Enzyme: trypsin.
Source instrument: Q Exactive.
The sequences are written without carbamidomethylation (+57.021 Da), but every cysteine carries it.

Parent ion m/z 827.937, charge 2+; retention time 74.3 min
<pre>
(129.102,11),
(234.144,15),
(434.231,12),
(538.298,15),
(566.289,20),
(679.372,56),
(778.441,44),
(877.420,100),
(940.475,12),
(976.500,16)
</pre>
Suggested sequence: LLDSHLVPSSTAAESK, probability 90%
Mods: none; Formula: C71H119N19O26; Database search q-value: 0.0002; Observed mass: 1653.859 Da
Matched peaks:
129.102 y1-H2O
234.144 y2
538.298 a5
566.289 b5
679.372 b6
778.441 b7
877.420 y9